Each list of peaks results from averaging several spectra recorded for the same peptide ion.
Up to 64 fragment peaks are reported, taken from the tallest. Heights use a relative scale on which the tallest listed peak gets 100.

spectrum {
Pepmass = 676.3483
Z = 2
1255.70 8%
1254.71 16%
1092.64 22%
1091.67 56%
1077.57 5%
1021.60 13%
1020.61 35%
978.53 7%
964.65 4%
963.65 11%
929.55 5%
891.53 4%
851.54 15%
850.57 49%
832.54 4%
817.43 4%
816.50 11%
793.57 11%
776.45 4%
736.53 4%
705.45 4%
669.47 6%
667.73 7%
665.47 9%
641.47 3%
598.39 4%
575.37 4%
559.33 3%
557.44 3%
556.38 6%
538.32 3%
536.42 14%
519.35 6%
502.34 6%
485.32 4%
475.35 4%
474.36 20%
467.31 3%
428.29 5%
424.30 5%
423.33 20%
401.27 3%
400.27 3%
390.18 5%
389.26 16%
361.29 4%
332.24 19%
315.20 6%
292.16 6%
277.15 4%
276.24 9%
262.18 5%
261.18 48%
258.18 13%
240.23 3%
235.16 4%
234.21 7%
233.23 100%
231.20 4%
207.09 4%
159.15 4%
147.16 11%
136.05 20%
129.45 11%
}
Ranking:
1) PYAGLGGAEIFEK | 99%
Molecular formula: C63H94N14O19
Calculated mass: 1350.6820 Da
Bond coverage: 12 of 12
Order taken from the database: none
Assigned peaks:
mz,ion
136.05,imm(Y)
147.16,y1
233.23,a2
258.18,y2-18
261.18,b2
276.24,y2
315.20,b3-17
332.24,b3
361.29,a4
389.26,b4
390.18,b4 iso1
423.33,y3
424.30,y3 iso1
474.36,a5
485.32,b5-17
502.34,b5
519.35,y4-17
536.42,y4
559.33,b6
598.39,b7-18
665.47,y5
669.47,b8-18
736.53,y6
776.45,y7-17
793.57,y7
816.50,b9
817.43,b9 iso1
832.54,y8-18
850.57,y8
851.54,y8 iso1
929.55,b10
963.65,y9
964.65,y9 iso1
1020.61,y10
1021.60,y10 iso1
1091.67,y11
1092.64,y11 iso1
1254.71,y12
1255.70,y12 iso1

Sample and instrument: The sample was obtained from Zea mays. The method of fragmentation was HCD. Fragment m/z values are accurate only to about 0.5.